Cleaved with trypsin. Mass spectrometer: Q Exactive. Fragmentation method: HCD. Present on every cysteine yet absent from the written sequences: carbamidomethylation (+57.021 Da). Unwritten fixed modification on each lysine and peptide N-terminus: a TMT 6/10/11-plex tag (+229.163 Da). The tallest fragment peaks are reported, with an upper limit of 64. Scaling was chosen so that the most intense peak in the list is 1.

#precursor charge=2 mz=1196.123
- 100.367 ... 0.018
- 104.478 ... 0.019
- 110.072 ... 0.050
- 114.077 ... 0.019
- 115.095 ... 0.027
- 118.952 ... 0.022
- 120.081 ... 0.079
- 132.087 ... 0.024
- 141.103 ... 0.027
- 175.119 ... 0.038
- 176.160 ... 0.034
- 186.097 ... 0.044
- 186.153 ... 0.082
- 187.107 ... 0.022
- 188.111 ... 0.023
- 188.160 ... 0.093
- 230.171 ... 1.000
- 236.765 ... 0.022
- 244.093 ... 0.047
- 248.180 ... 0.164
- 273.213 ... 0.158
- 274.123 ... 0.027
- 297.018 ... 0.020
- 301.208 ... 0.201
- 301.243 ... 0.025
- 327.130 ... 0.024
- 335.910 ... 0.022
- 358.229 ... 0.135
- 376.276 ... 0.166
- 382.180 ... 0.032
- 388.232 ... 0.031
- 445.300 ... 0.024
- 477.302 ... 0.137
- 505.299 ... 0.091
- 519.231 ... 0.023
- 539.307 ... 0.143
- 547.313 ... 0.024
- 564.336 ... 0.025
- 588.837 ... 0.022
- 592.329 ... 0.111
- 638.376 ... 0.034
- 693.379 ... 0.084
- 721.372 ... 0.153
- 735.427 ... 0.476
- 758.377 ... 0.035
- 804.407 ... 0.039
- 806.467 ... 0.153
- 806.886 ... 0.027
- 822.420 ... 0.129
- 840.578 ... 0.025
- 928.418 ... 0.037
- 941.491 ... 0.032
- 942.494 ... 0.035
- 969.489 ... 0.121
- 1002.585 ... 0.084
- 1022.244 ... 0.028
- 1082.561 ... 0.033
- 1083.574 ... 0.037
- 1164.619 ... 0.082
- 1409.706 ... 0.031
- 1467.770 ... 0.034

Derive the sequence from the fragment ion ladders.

Precursor m/z 1196.123 at 2+ works out to 2390.231 Da neutral mass.

The y ions, taken from the C-terminus, build up from water plus a proton (19.018):
y1 376.276: +357.258 = K(+229.16)
y2 539.307: +163.031 = M(+31.99)
y3 638.376: +99.069 = V
y4 735.427: +97.051 = P
y5 806.467: +71.040 = A
From the last y ion up to MH+: 1584.77 = a gap (residues unknown)

In the b series, reading runs from the N-terminus and begins at a proton (1.007):
b1 301.208: +300.201 = A with the terminal +229.16
b2 358.229: +57.021 = G
b3 505.299: +147.070 = F
b4 592.329: +87.030 = S
b5 721.372: +129.043 = E
b6 822.420: +101.048 = T
b7 969.489: +147.069 = F

From b 969.489, y 806.467 and the neutral mass: 616.29 = a gap (residues unknown)

Reading, N- to C-terminus: AGFSETF[616.29]APVM[Dioxidation]K (unresolved stretches are given as masses).

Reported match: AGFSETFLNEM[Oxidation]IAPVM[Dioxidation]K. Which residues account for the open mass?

616.29: LNEM[Oxidation]I, 616.289 by calculation
The peptide's calculated mass is 2390.227 Da.

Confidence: strong, 90%
Assignments: immonium F (120.081), whole tag (230.171), internal-NE (244.093), a1 (273.213), b1 (301.208), b2 (358.229), y1 (376.276), a3 (477.302), b3 (505.299), y2 (539.307), a4 (564.336), b4 (592.329), y3 (638.376), a5 (693.379), b5 (721.372), y4 (735.427), b6-H2O (804.407), y5 (806.467), b6 (822.420), a7 (941.491), a7 isotope (942.494), b7 (969.489), y7-CH4SO (1002.585)